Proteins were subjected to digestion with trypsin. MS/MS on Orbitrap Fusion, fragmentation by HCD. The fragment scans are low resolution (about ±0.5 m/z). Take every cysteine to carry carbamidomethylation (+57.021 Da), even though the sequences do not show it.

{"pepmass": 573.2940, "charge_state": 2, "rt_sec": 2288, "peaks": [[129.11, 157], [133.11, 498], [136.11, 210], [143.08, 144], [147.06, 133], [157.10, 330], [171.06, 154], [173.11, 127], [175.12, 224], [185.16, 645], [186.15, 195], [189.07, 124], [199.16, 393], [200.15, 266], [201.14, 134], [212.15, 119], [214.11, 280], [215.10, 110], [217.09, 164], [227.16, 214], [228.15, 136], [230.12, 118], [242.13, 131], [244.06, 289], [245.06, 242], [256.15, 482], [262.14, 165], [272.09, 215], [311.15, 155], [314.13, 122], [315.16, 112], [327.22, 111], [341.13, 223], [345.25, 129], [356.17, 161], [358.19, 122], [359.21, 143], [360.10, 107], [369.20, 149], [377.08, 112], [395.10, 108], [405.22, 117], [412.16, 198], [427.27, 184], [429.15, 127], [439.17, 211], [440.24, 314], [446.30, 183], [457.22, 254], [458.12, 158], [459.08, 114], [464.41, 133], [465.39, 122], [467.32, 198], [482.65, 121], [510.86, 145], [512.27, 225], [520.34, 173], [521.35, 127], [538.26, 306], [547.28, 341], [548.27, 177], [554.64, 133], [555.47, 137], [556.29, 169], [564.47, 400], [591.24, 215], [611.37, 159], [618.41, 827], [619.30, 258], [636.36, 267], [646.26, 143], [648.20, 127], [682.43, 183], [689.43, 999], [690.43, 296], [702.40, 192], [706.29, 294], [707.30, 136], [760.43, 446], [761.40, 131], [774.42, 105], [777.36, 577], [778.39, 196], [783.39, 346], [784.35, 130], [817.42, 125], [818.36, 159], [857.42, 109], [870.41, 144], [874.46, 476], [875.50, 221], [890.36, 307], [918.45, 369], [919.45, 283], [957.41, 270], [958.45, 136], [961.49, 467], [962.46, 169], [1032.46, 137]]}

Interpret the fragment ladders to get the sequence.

Taking the precursor at m/z 573.2940 with its charge of 2+, we get a neutral mass of 1144.573 Da.

Take water plus a proton (19.018) as the start and read the y series from the C-terminus:
y1 175.12: +156.10 = R
y3 405.22: +230.10 = a mass that would fit D + D, or E + T, or M + V
y4 520.34: +115.12 = D
y5 591.24: +70.90 = A
y6 706.29: +115.05 = D
y7 777.36: +71.07 = A
y8 890.36: +113.00 = L/I
y9 961.49: +71.13 = A
y10 1032.46: +70.97 = A
From: last y ion; to: whole peptide (MH+); difference: 113.12 = L/I

Series: b; read from: N-terminus; start: a proton (1.007):
b2 185.16: +184.15 = a mass that would fit A + L/I, or P + S
b3 256.15: +70.99 = A
b4 369.20: +113.05 = L/I
b5 440.24: +71.04 = A

From these steps alone: LAALADAD[230.10]R. Leu and Ile weigh the same, so both are written L.

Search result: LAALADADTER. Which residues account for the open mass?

- TE: calculated 230.090, observed 230.10
Calculated mass 1144.572 Da; observed 1144.573 Da.

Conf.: high, 99%
Labelled peaks: {"157.10": "a2 or y1-H2O", "175.12": "y1", "185.16": "b2", "256.15": "b3", "369.20": "b4", "405.22": "y3", "440.24": "b5", "520.34": "y4", "564.47": "precursor-H2O^2+", "591.24": "y5", "706.29": "y6", "707.30": "y6 M+1", "777.36": "y7", "778.39": "y7 M+1", "890.36": "y8", "961.49": "y9", "962.46": "y9 M+1", "1032.46": "y10"}